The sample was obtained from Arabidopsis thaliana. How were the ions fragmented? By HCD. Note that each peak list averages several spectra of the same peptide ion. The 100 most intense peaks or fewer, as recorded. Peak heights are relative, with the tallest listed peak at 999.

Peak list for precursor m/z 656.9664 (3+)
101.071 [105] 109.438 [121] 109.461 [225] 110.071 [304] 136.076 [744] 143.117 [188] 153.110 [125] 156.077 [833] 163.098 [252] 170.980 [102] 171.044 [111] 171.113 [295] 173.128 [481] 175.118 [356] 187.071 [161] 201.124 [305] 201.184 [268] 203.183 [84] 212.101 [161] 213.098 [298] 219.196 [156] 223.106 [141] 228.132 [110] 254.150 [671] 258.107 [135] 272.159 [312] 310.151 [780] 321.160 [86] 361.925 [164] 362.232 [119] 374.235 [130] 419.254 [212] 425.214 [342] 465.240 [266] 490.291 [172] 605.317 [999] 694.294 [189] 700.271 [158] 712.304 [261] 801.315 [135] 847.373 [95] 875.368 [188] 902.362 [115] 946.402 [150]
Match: (+304.21)-C(+57.02)C(+57.02)SYAGEAVQTQPGH - almost certain
Mods: an iTRAQ 8-plex tag on the N-terminus, carbamidomethylation on C1 and carbamidomethylation on C2
Elemental formula: C74[13C]7H125N24[15N]O28S2
Calculated monoisotopic mass: 1967.8773 Da
Explained intensity: 37%
Protein's organism: Arabidopsis thaliana
Order not shown by the fragments: C2-S3, G6-Q12
Peak annotations: 156.077: y1; 213.098: y2; 310.151: y3; 465.240: b1; 712.304: b3; 875.368: b4; 946.402: b5; 694.294: b3-18; 847.373: a4; 258.107: internal AGE; 101.071: imm Q; 110.071: imm H; 136.076: imm Y